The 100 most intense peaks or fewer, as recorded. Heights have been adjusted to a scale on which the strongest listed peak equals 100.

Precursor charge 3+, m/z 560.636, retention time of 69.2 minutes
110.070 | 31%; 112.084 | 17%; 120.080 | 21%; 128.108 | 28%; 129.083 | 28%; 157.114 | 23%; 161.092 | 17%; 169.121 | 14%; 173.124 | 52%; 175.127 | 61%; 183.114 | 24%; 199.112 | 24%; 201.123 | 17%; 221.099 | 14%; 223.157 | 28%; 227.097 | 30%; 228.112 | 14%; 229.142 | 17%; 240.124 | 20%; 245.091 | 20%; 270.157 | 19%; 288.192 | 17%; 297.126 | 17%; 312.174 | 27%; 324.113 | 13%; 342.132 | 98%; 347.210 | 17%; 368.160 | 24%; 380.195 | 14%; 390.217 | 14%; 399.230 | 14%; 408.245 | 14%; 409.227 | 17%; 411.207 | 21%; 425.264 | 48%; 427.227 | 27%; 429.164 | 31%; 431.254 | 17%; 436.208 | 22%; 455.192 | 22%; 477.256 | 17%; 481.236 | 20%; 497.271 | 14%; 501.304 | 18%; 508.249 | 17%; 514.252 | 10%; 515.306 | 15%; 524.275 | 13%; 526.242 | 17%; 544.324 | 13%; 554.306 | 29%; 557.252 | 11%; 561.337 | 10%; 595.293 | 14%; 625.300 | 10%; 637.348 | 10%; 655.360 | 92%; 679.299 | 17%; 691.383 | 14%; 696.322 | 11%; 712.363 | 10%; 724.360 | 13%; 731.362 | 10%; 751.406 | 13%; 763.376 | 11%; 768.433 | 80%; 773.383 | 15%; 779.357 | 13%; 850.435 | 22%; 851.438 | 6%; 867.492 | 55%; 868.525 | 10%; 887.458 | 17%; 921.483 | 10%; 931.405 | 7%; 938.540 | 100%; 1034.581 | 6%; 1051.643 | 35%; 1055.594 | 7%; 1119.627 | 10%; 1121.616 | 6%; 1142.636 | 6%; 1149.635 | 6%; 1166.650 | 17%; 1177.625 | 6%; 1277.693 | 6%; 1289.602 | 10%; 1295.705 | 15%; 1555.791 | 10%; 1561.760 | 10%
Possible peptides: {"VTSPEDIAVITEHIR": "99%"}
Monoisotopic mass: 1678.8890 Da
Bond coverage: 10 of 14
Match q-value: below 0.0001
Protein match: Geranylgeranyl pyrophosphate synthase (Cgl2172, Q8NNM1)
Location: 309-323
Ions assigned: {"110.070": "Imm-H", "183.114": "b2-18", "201.123": "b2", "342.132": "internal PED", "368.160": "internal TEH", "380.195": "internal EHI", "425.264": "y3", "429.164": "internal SPED", "514.252": "b5", "554.306": "y4", "637.348": "y5-18", "655.360": "y5", "724.360": "b7-18", "751.406": "y6-17", "768.433": "y6", "867.492": "y7", "938.540": "y8", "1034.581": "y9-17", "1051.643": "y9", "1149.635": "y10-17", "1166.650": "y10", "1277.693": "y11-18", "1295.705": "y11"}

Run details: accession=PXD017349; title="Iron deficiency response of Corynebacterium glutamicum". Biological source: Corynebacterium glutamicum ATCC 13032. Conditions of this sample: strain: ATCC 13032; genotype: wild type; material: cells; medium: glucose minimal medium; time: late exponential phase; treatment: regular iron; dose: 36 µM iron. Proteolysis: trypsin. Which instrument? TripleTOF 6600.